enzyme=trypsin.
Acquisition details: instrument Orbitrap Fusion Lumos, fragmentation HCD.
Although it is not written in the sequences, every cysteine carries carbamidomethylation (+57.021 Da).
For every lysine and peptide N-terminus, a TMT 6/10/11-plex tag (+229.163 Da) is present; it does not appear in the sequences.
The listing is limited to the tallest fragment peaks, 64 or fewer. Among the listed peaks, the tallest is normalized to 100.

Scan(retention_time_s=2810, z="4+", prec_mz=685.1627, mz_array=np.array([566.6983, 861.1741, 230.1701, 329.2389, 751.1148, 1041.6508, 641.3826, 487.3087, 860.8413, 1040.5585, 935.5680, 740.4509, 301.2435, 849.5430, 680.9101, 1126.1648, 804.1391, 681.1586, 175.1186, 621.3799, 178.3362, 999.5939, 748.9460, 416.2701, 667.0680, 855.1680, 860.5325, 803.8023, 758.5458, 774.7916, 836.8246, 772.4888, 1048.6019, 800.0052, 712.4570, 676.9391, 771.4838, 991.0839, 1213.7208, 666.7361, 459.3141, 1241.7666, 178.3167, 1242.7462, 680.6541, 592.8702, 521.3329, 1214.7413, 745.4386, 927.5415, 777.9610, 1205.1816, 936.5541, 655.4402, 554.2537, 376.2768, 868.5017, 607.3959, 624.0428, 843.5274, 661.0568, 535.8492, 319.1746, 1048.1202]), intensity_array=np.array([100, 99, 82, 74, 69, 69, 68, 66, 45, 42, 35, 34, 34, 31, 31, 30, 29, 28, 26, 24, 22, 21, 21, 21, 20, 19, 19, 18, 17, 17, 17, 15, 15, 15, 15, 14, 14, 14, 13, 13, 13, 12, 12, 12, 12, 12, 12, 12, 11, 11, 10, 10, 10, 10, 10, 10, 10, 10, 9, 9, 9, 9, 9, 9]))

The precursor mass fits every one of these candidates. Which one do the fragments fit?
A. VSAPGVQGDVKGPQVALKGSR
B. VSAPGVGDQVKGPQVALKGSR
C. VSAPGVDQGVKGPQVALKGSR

Selected: A, VSAPGVQGDVKGPQVALKGSR.

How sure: 0.99
Peaks accounted for:
566.6983: y12+++
230.1701: whole tag
329.2389: b1
751.1148: y18+++
641.3826: b5
487.3087: b3
1040.5585: b9
935.5680: y14++
740.4509: b6
301.2435: a1
849.5430: y12++
680.9101: precursor-NH3++++
1126.1648: y18++
804.1391: y20+++ isotope
681.1586: precursor-NH3++++ isotope
175.1186: y1
621.3799: y10++
999.5939: y15++
748.9460: b11++
416.2701: b2
667.0680: y15+++ isotope
855.1680: b20+++
803.8023: y20+++
774.7916: y19+++
772.4888: y5-NH3
800.0052: y11++
712.4570: a6
991.0839: y15-NH3++
666.7361: y15+++
459.3141: a3
1241.7666: y10
680.6541: precursor-H2O++++
592.8702: y9++
554.2537: internal PGVQGD
868.5017: b7
624.0428: y14+++
843.5274: y6-NH3
319.1746: y3